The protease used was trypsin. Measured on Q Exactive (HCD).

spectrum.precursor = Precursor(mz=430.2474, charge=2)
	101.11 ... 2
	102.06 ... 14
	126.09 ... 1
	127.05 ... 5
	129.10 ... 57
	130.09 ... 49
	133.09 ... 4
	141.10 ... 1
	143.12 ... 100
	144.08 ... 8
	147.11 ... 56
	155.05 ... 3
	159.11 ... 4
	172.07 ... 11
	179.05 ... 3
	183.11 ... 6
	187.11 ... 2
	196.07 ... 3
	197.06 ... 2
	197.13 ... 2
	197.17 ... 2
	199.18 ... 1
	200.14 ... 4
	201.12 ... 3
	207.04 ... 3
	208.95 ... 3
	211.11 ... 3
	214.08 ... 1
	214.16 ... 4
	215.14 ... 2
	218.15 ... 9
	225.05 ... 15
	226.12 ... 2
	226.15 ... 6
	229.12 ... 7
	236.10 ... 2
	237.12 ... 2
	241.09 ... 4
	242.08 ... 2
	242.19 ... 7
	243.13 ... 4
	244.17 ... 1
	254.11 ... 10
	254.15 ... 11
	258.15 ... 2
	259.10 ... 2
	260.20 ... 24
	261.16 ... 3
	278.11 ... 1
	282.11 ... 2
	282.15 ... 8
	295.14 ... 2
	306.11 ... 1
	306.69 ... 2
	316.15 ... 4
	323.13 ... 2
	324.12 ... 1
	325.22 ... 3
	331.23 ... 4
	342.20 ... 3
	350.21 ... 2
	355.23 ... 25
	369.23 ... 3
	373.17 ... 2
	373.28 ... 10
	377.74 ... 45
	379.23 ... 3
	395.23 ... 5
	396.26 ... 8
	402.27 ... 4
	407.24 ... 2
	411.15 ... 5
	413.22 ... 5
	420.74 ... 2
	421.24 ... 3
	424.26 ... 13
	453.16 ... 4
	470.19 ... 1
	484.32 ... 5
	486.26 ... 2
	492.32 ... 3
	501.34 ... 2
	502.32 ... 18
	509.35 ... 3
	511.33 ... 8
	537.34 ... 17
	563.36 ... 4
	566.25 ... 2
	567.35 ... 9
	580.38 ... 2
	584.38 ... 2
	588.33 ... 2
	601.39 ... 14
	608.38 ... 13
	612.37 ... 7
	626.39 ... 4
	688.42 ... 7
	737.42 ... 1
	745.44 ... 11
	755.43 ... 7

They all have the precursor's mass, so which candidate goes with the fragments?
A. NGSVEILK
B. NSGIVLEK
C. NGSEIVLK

A

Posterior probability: 0.99
Explained peaks: immonium K (101.11), immonium E (102.06), y1-H2O (129.10), y1-NH3 (130.09), a2 (144.08), y1 (147.11), b2-NH3 (155.05), b2 (172.07), b3-H2O (241.09), b3-NH3 (242.08), y2-H2O (242.19), b3 (259.10), y2 (260.20), int(SVE) (316.15), int(VEI) (342.20), int(GSVE) (373.17), y3 (373.28), precursor-H2O^2 (421.24), b5-NH3 (470.19), y4-H2O (484.32), y4 (502.32), y5 (601.39), y6 (688.42), y7 (745.44)